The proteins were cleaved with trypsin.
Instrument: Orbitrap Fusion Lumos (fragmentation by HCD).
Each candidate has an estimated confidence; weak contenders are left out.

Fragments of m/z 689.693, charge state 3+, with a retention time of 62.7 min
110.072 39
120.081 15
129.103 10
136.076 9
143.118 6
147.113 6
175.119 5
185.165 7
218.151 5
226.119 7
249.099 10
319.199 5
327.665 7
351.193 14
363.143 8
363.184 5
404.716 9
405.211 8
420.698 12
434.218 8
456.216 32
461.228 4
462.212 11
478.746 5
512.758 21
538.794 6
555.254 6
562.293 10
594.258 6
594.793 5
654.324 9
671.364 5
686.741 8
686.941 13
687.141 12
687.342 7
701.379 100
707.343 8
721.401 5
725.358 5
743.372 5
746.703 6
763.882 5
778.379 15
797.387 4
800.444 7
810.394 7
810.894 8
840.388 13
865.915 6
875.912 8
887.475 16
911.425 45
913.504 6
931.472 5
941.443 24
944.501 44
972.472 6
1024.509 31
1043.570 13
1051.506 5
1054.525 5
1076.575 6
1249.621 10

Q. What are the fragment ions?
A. 175.119 y1, 434.218 y3, 701.379 y6, 351.193 y6^2, 800.444 y7, 887.475 y8, 944.501 y9, 1043.570 y10, 555.254 b5, 654.324 b6, 327.665 b6^2, 725.358 b7, 363.184 b7^2, 840.388 b8, 420.698 b8^2, 911.425 b9, 456.216 b9^2, 1024.509 b10, 512.758 b10^2, 562.293 b11^2, 707.343 b7-H2O, 1249.621 b13-H2O, 110.072 imm H

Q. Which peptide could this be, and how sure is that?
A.
  HTTTNVADALVGSVPGLQMR 0.99

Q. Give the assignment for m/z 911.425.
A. m/z 911.425, ion b9, the first 9 residues (HTTTNVADA), charge 1+.

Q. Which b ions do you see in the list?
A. b5, b6, b7, b8, b9, b10 and b11.

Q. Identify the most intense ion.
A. m/z 701.379 is identified as y6, representing the last 6 residues (PGLQMR), charge 1+.